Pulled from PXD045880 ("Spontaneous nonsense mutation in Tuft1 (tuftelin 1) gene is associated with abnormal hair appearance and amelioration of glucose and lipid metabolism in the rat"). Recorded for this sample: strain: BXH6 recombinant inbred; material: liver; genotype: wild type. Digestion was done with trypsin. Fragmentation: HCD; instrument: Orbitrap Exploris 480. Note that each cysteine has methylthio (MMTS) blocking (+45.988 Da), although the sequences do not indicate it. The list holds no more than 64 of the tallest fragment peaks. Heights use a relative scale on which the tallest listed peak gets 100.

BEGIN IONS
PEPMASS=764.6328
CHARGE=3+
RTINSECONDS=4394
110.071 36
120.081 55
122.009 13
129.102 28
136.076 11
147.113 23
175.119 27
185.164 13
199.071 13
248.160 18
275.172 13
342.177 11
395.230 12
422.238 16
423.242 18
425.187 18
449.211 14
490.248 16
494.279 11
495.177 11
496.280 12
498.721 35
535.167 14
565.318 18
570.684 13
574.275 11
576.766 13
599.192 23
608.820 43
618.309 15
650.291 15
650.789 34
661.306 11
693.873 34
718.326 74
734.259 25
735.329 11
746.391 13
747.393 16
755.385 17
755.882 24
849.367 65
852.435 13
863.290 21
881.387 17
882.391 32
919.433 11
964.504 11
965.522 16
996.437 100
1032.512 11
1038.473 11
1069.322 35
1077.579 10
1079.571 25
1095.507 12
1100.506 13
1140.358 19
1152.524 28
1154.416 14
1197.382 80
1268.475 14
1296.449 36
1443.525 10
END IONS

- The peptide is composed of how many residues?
  20 residues in total.

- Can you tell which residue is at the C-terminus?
  R (arginine).

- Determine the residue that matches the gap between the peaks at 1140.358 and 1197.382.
  The residue mass of glycine (G) is 57.021, which matches the gap of 57.024.

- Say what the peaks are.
  175.119: y1 +R; 574.275: y4 +HFD; 661.306: y5 +S; 718.326: y6 +G; 849.367: y7 +M; 425.187: y7^2; 996.437: y8 +F; 498.721: y8^2; 1095.507: y9 +V; 1152.524: y10 +G; 576.766: y10^2; 734.259: b6; 1069.322: b9 +ECG; 535.167: b9^2; 1140.358: b10 +A; 570.684: b10^2; 1197.382: b11 +G; 599.192: b11^2; 1296.449: b12 +V; 1443.525: b13 +F; 110.071: imm. H; 120.081: imm. F

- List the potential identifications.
  RECPSDECGAGVFMGSHFDR (99%)